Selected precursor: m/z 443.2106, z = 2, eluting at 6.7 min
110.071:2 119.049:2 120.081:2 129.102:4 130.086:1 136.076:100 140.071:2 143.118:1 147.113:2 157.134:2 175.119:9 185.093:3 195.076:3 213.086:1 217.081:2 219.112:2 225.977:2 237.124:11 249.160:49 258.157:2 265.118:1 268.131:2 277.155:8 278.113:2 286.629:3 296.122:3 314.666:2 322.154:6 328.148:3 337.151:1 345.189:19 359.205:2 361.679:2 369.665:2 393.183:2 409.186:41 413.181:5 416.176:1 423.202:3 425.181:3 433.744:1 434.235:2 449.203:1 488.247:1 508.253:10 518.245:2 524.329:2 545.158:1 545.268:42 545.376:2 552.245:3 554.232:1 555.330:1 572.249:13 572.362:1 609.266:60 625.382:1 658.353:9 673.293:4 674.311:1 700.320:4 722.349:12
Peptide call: YIGETM[Oxidation]R, probability 65%; else YLGETM[Oxidation]R, probability 30%
Interpreted peaks, taking the likeliest candidate: Imm-Y 136.076 | y(1) 175.119 | a(2) 249.160 | y(2)-CH4SO 258.157 | b(2) 277.155 | y(2) 322.154 | y(3)-CH4SO 359.205 | y(6)²⁺ 361.679 | y(3) 423.202 | y(4)-CH4SO 488.247 | y(5)-CH4SO 545.268 | y(4) 552.245 | y(5) 609.266 | y(6)-CH4SO 658.353 | y(6) 722.349

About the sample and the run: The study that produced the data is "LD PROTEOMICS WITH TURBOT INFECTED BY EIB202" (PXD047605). The sample comes from Scophthalmus maximus. Proteins were cut into peptides with trypsin. The instrument was Q Exactive HF, and the fragmentation method was HCD.